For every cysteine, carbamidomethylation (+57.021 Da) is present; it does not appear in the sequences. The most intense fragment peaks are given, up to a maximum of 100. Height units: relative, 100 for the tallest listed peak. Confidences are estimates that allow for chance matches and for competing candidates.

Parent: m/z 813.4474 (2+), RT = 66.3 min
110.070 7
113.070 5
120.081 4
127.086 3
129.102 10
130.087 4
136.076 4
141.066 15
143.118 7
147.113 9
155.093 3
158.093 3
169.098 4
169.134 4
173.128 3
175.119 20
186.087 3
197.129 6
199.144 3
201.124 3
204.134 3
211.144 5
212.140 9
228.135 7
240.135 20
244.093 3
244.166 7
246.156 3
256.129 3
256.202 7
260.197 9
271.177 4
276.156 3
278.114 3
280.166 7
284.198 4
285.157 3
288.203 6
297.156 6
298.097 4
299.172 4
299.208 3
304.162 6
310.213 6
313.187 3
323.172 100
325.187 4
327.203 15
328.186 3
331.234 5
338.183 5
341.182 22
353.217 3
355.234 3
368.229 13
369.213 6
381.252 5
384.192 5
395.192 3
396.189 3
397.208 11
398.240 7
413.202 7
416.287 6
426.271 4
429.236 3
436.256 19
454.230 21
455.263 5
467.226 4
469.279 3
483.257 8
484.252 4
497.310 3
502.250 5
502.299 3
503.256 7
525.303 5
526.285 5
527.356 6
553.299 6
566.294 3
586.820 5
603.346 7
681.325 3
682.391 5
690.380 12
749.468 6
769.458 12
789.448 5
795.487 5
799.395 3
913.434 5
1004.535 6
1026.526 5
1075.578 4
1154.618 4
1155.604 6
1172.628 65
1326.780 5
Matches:
1. [+43.0058]-PVTIPASQVSTQNLK [99%]
Formula: C70H120N20O24
Monoisotopic mass: 1624.8784 Da
Intensity explained: 50%
Taxon: Homo sapiens
Observed mass: 1624.880 Da
Marked peaks: a1 at 113.07, y1-H2O at 129.10, y1-NH3 at 130.09, b1 at 141.07, y1 at 147.11, int. PA at 169.10, int. VT-CO at 173.13, int. VT at 201.12, int. IP at 211.14, a2 at 212.14, int. QV at 228.14, b2 at 240.14, int. PAS at 256.13, y2 at 260.20, a3 at 313.19, b3-H2O at 323.17, b3 at 341.18, int. IPAS at 369.21, b4-H2O at 436.26, int. PASQV at 483.26, y4 at 502.30, y11^2 at 586.82, y5 at 603.35, y6 at 690.38, y7 at 789.45, y9 at 1004.54, y10 at 1075.58, y11-H2O at 1154.62, y11-NH3 at 1155.60, y11 at 1172.63

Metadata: Sample source (organism): Homo sapiens. Cleavage enzyme: trypsin. MS2 fragmentation method: HCD.